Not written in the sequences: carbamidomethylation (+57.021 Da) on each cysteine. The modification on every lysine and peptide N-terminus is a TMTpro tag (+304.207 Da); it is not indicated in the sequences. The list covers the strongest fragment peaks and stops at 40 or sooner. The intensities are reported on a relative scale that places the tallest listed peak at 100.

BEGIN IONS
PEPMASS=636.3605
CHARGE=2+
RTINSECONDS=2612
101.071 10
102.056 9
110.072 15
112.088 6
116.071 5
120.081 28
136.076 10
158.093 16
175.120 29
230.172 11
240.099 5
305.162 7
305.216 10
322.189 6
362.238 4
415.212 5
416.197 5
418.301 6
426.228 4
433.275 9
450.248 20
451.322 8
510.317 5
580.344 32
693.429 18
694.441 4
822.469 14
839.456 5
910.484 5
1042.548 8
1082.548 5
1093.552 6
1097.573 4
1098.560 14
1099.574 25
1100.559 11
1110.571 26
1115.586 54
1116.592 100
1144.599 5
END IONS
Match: GAFLEQFR 0.99
Mods: only the fixed ones
Formula: C53[13C]7H91N13[15N]2O15
Theoretical neutral mass: 1270.6995 Da
Precursor error: +5.5 ppm
Explained intensity: 39%
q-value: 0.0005
Protein match: Tubulin gamma-2 chain (Tubg2, Q8VCK3)
Protein positions: 402-409
Measured neutral mass: 1270.706 Da
Fragment matches:
m/z 101.071: imm Q
m/z 102.056: imm E
m/z 112.088: imm R-NH3
m/z 120.081: imm F
m/z 158.093: y(1)-NH3
m/z 175.120: y(1)
m/z 305.162: y(2)-NH3
m/z 305.216: cleaved tag
m/z 322.189: y(2)
m/z 362.238: b(1)
m/z 433.275: b(2)
m/z 450.248: y(3)
m/z 580.344: b(3)
m/z 693.429: b(4)
m/z 822.469: b(5)
m/z 910.484: y(7)

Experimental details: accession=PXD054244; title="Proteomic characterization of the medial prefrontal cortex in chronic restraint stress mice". Species sampled: Mus musculus. Sample details: material: medial prefrontal cortex. The sample was digested using trypsin. Instrument of acquisition: Orbitrap Fusion Lumos.